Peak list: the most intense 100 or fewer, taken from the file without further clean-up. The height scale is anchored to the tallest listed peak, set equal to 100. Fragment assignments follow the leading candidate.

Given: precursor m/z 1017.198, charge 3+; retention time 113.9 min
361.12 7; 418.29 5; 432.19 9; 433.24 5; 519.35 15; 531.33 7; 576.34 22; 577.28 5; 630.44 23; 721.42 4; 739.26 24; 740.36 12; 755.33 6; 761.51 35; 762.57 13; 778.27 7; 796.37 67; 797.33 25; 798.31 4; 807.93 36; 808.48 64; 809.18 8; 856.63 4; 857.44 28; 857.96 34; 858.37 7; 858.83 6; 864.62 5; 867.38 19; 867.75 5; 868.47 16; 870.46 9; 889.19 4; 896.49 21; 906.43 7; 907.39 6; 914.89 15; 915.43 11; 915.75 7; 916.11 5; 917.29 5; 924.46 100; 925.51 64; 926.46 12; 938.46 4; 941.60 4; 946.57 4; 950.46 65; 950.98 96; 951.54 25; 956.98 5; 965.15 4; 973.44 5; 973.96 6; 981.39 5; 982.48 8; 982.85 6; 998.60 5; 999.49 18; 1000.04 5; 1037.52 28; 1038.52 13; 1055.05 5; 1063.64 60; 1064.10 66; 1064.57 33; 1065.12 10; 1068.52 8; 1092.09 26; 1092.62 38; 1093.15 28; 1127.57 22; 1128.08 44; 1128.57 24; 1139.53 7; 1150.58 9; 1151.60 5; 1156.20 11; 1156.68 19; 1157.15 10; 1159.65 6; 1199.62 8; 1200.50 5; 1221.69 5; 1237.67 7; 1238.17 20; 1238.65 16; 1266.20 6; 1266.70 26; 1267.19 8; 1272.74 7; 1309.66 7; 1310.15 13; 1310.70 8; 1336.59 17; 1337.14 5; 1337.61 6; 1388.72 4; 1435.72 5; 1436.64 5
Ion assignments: 924.46 y10; 950.98 b15^2; 796.37 y8; 925.51 y10 isotope; 1063.64 b17^2; 1128.08 b19^2; 807.93 b12^2; 761.51 b4; 857.96 b13^2; 1037.52 y11; 1092.09 b18^2; 797.33 y8 isotope; 739.26 y7; 630.44 b3; 576.34 y6; 867.38 y9; 1336.59 y14; 914.89 b14^2; 519.35 y5; 1038.52 y11 isotope; 762.57 b4 isotope; 1310.15 b23^2; 740.36 y7 isotope; 1156.20 b20^2; 1150.58 y12; 432.19 y4; 361.12 y3; 531.33 b2; 1272.74 b9; 1237.67 b21^2; 1159.65 b8; 1266.20 b22^2; 1436.64 y15 isotope; 1435.72 y15; 1151.60 y12 isotope; 418.29 b1; 577.28 y6 isotope; 1221.69 y13; 721.42 y7-H2O
First choice: [TMTpro]-LIVMPDADLDQVVDALIGAGYGSAGER (prob. 0.99)
Modifications: a TMTpro tag on the N-terminus | Explained intensity: 53% | Cleavages seen: 19 of 26 | Protein match: methylmalonate-semialdehyde dehydrogenase (CoA acylating) (KY5_7614, A0A291QM61) | Residues: 255-281 | Neutral mass: 3048.572 Da | Cleavage: one end was not made by the enzyme

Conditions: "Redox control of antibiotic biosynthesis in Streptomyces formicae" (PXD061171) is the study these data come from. Material from Streptomyces formicae was analysed. Recorded for this sample: material: whole-cell biomass; medium: SFM agar; time: 5 days growth. The protease here was trypsin. Fragment spectra were generated by CID and measured on Orbitrap Eclipse. Fragment tolerance: 0.5 m/z.